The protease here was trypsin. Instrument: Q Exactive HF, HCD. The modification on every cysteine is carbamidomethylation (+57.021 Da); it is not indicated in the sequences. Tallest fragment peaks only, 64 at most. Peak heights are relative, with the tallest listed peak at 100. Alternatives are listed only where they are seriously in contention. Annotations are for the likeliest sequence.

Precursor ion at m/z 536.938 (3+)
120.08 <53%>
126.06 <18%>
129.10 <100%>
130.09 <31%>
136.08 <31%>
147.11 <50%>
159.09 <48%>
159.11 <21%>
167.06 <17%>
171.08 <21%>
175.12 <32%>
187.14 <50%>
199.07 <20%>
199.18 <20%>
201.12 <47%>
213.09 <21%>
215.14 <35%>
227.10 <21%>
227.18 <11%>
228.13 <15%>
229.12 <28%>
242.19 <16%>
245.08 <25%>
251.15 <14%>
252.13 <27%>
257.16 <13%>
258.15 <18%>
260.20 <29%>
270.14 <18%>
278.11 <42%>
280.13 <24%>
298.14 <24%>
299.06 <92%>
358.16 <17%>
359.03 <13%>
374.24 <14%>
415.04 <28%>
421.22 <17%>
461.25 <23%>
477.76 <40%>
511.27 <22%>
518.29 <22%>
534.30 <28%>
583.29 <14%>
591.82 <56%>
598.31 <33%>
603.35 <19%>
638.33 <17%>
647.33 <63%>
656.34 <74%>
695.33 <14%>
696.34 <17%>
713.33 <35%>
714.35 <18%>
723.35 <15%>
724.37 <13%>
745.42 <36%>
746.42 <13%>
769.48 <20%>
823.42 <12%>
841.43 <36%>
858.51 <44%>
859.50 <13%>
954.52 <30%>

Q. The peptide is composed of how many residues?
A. 13 residues in total.

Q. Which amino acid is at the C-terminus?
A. Lysine (K)

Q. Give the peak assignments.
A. 147.11 -> y1, 461.25 -> y3, 598.31 -> y4, 713.33 -> y5, 841.43 -> y6, 421.22 -> y6^2+, 954.52 -> y7, 477.76 -> y7^2+, 534.30 -> y8^2+, 591.82 -> y9^2+, 656.34 -> y10^2+, 199.07 -> b2, 298.14 -> b3, 129.10 -> y1-18, 130.09 -> y1-17, 257.16 -> y2-18, 258.15 -> y2-17, 695.33 -> y5-18, 823.42 -> y6-18, 647.33 -> y10-18^2+, 280.13 -> b3-18, 171.08 -> a2, 270.14 -> a3, 358.16 -> internal EDI, 159.09 -> Imm-W

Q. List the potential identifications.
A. (-17.03)-QSVEDILKDHWQK (confidence 0.99)

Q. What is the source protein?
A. Phosphoglucomutase-1 (Pgm1, Q9D0F9), residues 407 to 419.

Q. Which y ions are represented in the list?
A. y1, y3, y4, y5, y6, y7, y8, y9 and y10.